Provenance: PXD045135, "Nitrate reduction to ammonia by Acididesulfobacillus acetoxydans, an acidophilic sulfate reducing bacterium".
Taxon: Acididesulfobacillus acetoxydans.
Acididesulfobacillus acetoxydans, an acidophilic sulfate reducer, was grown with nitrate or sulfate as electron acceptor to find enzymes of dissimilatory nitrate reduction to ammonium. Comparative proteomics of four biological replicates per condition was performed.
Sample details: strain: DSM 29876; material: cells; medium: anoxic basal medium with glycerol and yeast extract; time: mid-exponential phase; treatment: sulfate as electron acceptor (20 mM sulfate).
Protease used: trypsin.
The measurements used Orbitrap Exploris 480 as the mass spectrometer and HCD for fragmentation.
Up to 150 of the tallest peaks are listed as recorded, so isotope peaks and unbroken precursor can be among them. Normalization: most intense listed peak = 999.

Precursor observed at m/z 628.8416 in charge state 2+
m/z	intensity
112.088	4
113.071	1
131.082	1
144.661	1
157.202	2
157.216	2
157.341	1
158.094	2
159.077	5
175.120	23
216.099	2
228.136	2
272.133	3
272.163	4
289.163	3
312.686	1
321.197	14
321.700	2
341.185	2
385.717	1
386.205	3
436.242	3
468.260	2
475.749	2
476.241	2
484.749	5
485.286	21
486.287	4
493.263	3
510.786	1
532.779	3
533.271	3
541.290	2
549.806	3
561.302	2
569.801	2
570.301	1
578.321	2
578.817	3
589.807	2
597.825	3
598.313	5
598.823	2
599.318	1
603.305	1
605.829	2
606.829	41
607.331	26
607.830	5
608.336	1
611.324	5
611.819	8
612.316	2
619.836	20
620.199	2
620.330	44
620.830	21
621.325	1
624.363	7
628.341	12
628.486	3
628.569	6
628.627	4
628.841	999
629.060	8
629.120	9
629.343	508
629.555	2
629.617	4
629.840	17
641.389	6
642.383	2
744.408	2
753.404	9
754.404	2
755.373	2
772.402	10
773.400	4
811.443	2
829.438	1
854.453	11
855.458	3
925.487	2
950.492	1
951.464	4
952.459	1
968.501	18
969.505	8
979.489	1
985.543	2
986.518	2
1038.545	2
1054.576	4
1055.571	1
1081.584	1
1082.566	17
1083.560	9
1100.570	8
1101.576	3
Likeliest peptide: TGLNTERPVNR, almost certain, 99%
Modified residues: none | Elemental formula: C51H89N19O18 | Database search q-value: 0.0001 | Precursor neutral mass: 1255.669 Da
Peaks accounted for: 175.120: y1, 289.163: y2, 485.286: y4, 641.389: y5, 321.197: y5^2, 385.717: y6^2, 436.242: y7^2, 493.263: y8^2, 549.806: y9^2, 578.321: y10^2, 159.077: b2, 272.163: b3, 386.205: b4, 772.402: b7, 1082.566: b10, 158.094: y1-NH3, 272.133: y2-NH3, 468.260: y4-NH3, 624.363: y5-NH3, 312.686: y5-NH3^2, 753.404: y6-NH3, 854.453: y7-NH3, 968.501: y8-NH3, 484.749: y8-NH3^2, 1081.584: y9-NH3, 541.290: y9-NH3^2, 569.801: y10-NH3^2, 755.373: b7-NH3, 532.779: b10-H2O^2, 533.271: b10-NH3^2, 131.082: a2, 744.408: a7, 1054.576: a10, 619.836: prec-H2O^2, 620.330: prec-NH3^2, 628.841: prec^2, 216.099: int. NT, 228.136: int. LN, 112.088: immonium R-NH3, 321.700: y5^2 isotope, 486.287: y4 isotope, 570.301: y10-NH3^2 isotope, 620.830: prec-NH3^2 isotope, 629.343: prec^2 isotope, 629.840: prec^2 2nd isotope, 754.404: y6-NH3 isotope, 773.400: b7 isotope, 855.458: y7-NH3 isotope, 969.505: y8-NH3 isotope, 1055.571: a10 isotope, 1083.560: b10 isotope